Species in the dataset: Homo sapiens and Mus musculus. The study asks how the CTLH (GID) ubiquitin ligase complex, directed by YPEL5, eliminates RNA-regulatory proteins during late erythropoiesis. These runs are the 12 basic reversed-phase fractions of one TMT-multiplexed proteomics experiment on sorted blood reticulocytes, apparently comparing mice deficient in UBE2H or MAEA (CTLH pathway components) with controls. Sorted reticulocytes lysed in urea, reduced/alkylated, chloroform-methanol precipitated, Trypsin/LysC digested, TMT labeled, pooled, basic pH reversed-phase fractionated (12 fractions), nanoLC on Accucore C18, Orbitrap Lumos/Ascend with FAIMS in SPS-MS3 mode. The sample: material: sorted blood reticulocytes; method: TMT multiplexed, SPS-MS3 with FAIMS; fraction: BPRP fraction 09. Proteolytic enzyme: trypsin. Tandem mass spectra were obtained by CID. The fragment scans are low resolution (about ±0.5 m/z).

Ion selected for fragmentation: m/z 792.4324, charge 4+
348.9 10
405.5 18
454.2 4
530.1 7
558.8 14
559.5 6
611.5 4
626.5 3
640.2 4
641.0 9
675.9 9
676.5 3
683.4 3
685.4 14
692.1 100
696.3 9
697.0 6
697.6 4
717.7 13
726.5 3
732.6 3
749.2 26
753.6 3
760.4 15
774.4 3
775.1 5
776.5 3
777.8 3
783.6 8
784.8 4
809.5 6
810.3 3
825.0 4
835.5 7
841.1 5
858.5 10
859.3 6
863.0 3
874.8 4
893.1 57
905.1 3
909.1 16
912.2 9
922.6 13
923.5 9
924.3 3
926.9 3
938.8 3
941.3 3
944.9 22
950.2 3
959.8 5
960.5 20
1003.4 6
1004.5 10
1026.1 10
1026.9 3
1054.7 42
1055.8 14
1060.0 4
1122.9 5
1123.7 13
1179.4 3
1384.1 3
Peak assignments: 348.9: b4++ | 405.5: b5++ | 454.2: b2 | 558.8: b8++ | 675.9: b10++ | 692.1: y11++ | 696.3: b4 | 726.5: b11++ | 749.2: y19+++ or y12++ | 809.5: b5 | 858.5: y14++ | 893.1: b14++ | 909.1: y15++ | 922.6: b6 | 923.5: b6 iso1 | 944.9: y16++ or y24-H2O+++ | 1026.1: y17++ | 1054.7: y18++
Possible peptides:
1) [+229.1629]-SHIEIIHGYATFADGPRPTVEVNGK[+229.1629] | 99%
Formula: C137[13C]8H226N36[15N]2O41; Precursor error: +0.9 ppm; Protein's organism: Mus musculus; Order taken from the database: S1-H2, I3-E4, Y9-A10, F12-D14, G15-K25